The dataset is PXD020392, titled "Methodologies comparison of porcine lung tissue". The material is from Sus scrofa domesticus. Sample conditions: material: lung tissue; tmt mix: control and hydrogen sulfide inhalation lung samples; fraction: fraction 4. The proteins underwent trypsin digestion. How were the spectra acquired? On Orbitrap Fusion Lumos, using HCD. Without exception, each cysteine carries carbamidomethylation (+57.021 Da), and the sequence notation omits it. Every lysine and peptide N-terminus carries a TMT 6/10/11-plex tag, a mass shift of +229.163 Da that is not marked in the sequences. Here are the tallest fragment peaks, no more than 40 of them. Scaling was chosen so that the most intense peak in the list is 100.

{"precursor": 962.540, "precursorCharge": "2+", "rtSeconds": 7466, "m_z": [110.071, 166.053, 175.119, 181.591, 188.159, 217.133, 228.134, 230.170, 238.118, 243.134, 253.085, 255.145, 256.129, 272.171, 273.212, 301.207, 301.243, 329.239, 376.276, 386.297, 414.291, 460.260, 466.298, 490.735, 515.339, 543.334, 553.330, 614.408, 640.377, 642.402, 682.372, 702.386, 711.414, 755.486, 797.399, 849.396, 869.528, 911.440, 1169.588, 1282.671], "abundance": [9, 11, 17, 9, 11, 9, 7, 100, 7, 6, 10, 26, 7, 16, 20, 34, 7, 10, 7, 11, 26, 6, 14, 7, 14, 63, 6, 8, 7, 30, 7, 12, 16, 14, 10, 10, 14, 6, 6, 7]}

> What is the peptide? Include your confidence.
  ALEVLNSQEAGPTLPR (confidence 99%)

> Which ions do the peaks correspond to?
175.119 [y1], 228.134 [internal-LN], 230.170 [intact tag], 238.118 [internal-GPT-18], 243.134 [internal-LE], 255.145 [y2-17], 256.129 [internal-GPT], 272.171 [y2], 273.212 [a1], 301.207 [b1], 386.297 [a2], 414.291 [b2], 515.339 [a3], 543.334 [b3], 614.408 [a4], 640.377 [y6], 642.402 [b4], 682.372 [y13-18^2+], 711.414 [y7], 755.486 [b5], 869.528 [b6], 1169.588 [y11], 1282.671 [y12]

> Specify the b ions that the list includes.
b1, b2, b3, b4, b5 and b6.

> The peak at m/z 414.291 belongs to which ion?
The peak at m/z 414.291 belongs to b2, i.e. the first 2 residues (AL), charge 1+.

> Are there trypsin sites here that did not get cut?
No site was missed.